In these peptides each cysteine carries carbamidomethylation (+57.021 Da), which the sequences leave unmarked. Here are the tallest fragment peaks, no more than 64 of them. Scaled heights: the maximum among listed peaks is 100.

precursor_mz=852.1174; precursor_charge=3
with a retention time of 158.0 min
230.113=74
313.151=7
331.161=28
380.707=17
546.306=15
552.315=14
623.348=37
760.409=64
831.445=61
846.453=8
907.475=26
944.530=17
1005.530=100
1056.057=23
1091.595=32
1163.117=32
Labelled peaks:
552.32 → y4
623.35 → y5
760.41 → y6
380.71 → y6^2+
831.45 → y7
944.53 → y8
1091.60 → y9
546.31 → y9^2+
907.48 → y16^2+
1005.53 → y18^2+
1056.06 → y19^2+
1163.12 → y21^2+
230.11 → b2
331.16 → b3
313.15 → b3-18
846.45 → precursor-17^3+
Proposed peptides: {"TQTLTPVHEVNSGVFLAHATIYR": "99%"}
Formula: C115H180N32O34; Calculated monoisotopic mass: 2553.3340 Da; Explained intensity: 100%; Cleavages seen: 11 of 22; Protein match: Acylneuraminate cytidylyltransferase (PP_1790, Q88LY6); Protein positions: 166-188; Protein's organism: Pseudomonas putida; Precursor neutral mass: 2553.330 Da; Stretches of unproven order: T1-Q2, P6-V7, H8-V14, T20-R23

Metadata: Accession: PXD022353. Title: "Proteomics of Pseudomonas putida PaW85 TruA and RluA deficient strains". The sample originates from Pseudomonas putida KT2440. Sample details: strain: PaW85 (KT2440 isogenic); material: whole cells; genotype: truA deletion; medium: M9 glucose + casamino acids; time: mid-log phase. Digestion protease: trypsin. The data come from LTQ Orbitrap XL.